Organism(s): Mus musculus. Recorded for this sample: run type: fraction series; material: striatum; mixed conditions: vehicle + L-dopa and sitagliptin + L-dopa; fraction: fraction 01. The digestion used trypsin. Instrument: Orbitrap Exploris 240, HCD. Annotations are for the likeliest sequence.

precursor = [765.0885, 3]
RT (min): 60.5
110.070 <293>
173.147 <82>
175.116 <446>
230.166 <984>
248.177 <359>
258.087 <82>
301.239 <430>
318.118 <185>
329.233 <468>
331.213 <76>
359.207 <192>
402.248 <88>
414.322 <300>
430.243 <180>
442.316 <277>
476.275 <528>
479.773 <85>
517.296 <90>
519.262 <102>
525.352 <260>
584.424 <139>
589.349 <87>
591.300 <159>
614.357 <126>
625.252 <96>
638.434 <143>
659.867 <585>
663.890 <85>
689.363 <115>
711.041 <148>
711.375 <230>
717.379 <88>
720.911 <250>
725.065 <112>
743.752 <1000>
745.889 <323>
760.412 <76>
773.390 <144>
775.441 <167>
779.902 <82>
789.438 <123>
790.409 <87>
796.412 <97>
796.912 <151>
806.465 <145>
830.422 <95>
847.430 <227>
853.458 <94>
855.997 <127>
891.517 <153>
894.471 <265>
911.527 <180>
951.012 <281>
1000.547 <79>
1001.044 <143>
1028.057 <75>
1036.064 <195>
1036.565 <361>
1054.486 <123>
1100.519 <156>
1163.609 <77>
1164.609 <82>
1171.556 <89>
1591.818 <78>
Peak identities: 175.12 y1 +R | 519.26 y4 +AIC(+57.02) | 689.36 y6 +AV | 790.41 y7 +T | 847.43 y8 +G | 659.87 y10++ +NK(+229.16) | 717.38 y11++ +D | 745.89 y12++ +G | 1591.82 y13 +T | 796.41 y13++ | 329.23 b1 +(+229.16)-V | 442.32 b2 +I | 589.35 b3 +M(+15.99) | 318.12 y2-NH3 | 773.39 y7-NH3 | 525.35 b3-CH4SO | 638.43 b4-CH4SO | 911.53 b7-CH4SO | 301.24 a1 | 414.32 a2 | 743.75 precursor-CH4SO+++ | 230.17 intact tag | 796.91 y13++ M+1
Putative peptide: (+229.16)-VIM(+15.99)ITGDNK(+229.16)GTAVAIC(+57.02)R, probability 0.99
Modified residues: a TMT 6/10/11-plex tag on the N-terminus, oxidation on M3, a TMT 6/10/11-plex tag on K9 and carbamidomethylation on C16
Chemical formula: C92[13C]8H175N25[15N]2O29S2
Calculated monoisotopic mass: 2292.2700 Da
Mass error: -11.5 ppm
Backbone bonds with an ion: 12 of 16
From protein: Sarcoplasmic/endoplasmic reticulum calcium ATPase 2 (Atp2a2, O55143)
Location: 620-636
Residues whose order the peaks leave open: N8-K9, A12-V13, A14-C16